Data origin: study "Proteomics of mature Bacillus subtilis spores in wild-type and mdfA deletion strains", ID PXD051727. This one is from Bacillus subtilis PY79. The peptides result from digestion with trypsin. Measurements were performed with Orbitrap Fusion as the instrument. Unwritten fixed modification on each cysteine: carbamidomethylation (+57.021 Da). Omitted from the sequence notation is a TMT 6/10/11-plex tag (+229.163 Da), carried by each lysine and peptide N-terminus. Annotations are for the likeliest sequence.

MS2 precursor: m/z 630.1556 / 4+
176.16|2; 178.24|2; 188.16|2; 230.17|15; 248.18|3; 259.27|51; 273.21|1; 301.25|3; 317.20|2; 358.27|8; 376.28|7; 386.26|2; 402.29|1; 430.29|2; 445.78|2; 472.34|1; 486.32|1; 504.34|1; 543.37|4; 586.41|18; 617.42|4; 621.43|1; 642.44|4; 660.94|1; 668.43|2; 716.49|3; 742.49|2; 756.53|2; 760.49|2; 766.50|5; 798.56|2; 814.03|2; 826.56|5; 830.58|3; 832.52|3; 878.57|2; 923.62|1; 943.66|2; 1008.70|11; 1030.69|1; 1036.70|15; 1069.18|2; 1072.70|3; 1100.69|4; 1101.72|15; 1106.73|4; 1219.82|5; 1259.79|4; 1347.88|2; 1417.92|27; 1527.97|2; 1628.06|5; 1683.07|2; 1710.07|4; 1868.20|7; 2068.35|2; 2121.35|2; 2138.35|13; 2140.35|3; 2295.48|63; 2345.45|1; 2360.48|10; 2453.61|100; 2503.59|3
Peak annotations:
y1 +K 376.28
y3 +PL 586.41
y4^2+ +K 472.34
y5 +Y 1106.73
y6 +L 1219.82
y7^2+ +T 660.94
y8 +P 1417.92
y10 +PI 1628.06
b2 +GV 386.26
b4^2+ +M(+15.99)K 445.78
b6 +PI 1100.69
y12-CH4SO 2068.35
b4-CH4SO 826.56
b5-CH4SO 923.62
b6-CH4SO 1036.70
b9-CH4SO 1347.88
b11-CH4SO 1868.20
a2 358.27
a6 1072.70
tag ion 230.17
Peptide matches:
#1 GVM(+15.99)KPIPTLYKPLK: 0.99
Formula: C108[13C]16H209N21[15N]4O26S
Precursor error: -0.3 ppm
Intensity explained: 28%
Backbone bonds with an ion: 9 of 13
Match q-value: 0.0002
Measured neutral mass: 2516.593 Da
Residues the ladder does not order: G1-V2, M3-K4, P5-I6, P12-L13